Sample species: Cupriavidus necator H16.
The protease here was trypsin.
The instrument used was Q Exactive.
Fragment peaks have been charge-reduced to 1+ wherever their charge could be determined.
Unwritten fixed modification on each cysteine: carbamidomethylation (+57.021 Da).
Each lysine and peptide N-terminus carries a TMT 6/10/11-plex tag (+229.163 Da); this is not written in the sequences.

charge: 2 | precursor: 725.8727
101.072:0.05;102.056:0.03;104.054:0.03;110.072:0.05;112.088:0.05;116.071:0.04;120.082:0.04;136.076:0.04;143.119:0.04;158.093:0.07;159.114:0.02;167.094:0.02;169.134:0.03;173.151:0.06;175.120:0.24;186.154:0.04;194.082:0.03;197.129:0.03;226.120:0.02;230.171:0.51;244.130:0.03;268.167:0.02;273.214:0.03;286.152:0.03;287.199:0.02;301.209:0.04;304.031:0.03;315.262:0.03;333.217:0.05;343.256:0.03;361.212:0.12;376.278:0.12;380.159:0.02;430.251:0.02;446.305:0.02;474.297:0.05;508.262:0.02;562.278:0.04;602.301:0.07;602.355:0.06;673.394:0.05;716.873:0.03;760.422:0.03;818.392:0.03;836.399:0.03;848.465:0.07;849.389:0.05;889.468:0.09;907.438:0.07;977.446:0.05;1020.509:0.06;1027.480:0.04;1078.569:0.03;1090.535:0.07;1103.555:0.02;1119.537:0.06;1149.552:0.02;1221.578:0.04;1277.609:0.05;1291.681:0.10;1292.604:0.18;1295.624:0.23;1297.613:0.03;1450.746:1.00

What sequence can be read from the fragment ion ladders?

The precursor appears at m/z 725.8727 with charge 2+; its neutral mass is 1449.731 Da.

y ions read from the C-terminal end; the starting point is water plus a proton (19.018):
y1 175.120: +156.102 = R
y? 562.278: +387.158 = an open gap
y? 849.389: +287.111 = a gap (could be T + W, in either order)
y? 977.446: +128.057 = Q
y? 1090.535: +113.089 = L/I
Last y ion to whole peptide (MH+): 360.20 = M with the terminal +229.16

b fragments, read from the N-terminus, starting with one proton (1.007):
b1 361.212: +360.205 = M with the terminal +229.16
b2 474.297: +113.085 = L/I
b3 602.355: +128.058 = Q
b4 673.394: +71.039 = A
b5 760.422: +87.028 = S
b6 889.468: +129.046 = E
b7 1020.509: +131.041 = M
End of the b ladder to MH+ - H2O: 412.22 = an open gap

Given the precursor mass, the b ion at 1020.509 and the y ion at 175.120 break bonds that are 256.12 apart: tentatively Q + Q

What the steps support is MLQASEM<gap 256.12>R; they leave the rest open. L is written for L/I.

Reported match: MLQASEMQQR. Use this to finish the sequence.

- QQ: calculated 256.117, observed 256.12
Whole peptide: calculated 1449.727 Da, measured 1449.731.

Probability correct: 0.99
Fragment assignments:
175.120  y1
562.278  y4
849.389  y7
977.446  y8
1090.535  y9
361.212  b1
474.297  b2
602.355  b3
673.394  b4
760.422  b5
889.468  b6
1020.509  b7
158.093  y1-17
286.152  y2-17
333.217  a1
446.305  a2
716.873  parent-18(2+)
1450.746  parent
101.072  Q immonium
102.056  E immonium
104.054  M immonium
112.088  R-17 immonium
230.171  intact tag